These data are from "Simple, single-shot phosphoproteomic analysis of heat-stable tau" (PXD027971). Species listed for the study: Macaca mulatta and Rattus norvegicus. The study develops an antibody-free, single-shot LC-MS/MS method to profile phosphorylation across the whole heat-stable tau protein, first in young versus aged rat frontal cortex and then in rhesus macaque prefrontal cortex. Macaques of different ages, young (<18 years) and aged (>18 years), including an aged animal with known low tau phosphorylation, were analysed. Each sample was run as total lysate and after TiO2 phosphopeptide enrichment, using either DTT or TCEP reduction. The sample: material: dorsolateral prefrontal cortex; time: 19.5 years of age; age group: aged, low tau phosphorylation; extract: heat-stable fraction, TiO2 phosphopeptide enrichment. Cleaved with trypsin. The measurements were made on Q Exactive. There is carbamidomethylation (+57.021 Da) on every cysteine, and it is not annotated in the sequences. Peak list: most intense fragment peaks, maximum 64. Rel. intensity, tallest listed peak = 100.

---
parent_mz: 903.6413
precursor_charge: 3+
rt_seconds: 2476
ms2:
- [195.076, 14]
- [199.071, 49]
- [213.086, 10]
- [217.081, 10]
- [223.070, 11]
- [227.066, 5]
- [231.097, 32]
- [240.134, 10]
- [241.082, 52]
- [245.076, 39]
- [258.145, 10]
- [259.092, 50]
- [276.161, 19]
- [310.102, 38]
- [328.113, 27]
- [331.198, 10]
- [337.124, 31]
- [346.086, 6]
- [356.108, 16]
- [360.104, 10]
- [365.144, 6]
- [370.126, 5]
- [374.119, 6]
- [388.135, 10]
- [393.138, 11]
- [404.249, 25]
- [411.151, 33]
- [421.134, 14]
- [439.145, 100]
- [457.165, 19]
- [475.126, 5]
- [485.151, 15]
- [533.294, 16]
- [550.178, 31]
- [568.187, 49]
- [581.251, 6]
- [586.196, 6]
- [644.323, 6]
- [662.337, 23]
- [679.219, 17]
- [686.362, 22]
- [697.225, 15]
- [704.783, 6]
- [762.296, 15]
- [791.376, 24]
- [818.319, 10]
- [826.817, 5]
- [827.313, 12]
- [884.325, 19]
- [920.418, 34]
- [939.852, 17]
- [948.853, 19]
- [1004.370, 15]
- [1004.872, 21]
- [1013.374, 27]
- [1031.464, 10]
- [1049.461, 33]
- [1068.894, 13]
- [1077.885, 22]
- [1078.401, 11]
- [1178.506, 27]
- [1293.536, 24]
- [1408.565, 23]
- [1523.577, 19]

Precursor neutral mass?
Take the m/z, subtract 1.00728, multiply what remains by 3, and you get 2707.902 Da.

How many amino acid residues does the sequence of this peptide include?
The peptide is 21 residues long.

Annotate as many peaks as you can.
[(217.081, "internal ED-CO"), (227.066, "internal ED-H2O"), (231.097, "a2"), (241.082, "b2-H2O"), (245.076, "internal ED"), (258.145, "y2-H2O"), (259.092, "b2"), (328.113, "b3-H3PO4"), (346.086, "internal DDD"), (356.108, "internal EED-H2O"), (360.104, "internal DED"), (370.126, "internal EEE-H2O"), (374.119, "internal EED"), (388.135, "internal EEE"), (404.249, "y3"), (475.126, "internal DEDD"), (533.294, "y4"), (581.251, "y9-NH3++"), (586.196, "b5-H3PO4"), (644.323, "y5-H2O"), (662.337, "y5"), (704.783, "y11++"), (762.296, "y12++"), (791.376, "y6"), (826.817, "y13++"), (884.325, "y14++"), (920.418, "y7"), (939.852, "y15-H2O++"), (948.853, "y15++"), (1004.370, "y16-H2O++"), (1004.872, "y16-NH3++"), (1013.374, "y16++"), (1031.464, "y8-H2O"), (1049.461, "y8"), (1068.894, "y17-H2O++"), (1077.885, "y17++"), (1178.506, "y9"), (1293.536, "y10"), (1408.565, "y11"), (1523.577, "y12")]

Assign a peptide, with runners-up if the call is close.
EES(ph)EEEEDEDDDEEEEEEKEK [high, 98%]

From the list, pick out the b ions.
b2.

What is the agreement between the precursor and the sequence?
The deviation from the calculated m/z of 903.6416 is -0.3 ppm.

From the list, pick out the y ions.
y3, y4, y5, y6, y7, y8, y9, y10, y11, y12, y13, y14, y15, y16 and y17.

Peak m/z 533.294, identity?
The m/z 533.294 peak is y4, meaning the last 4 residues (EKEK), charge 1+.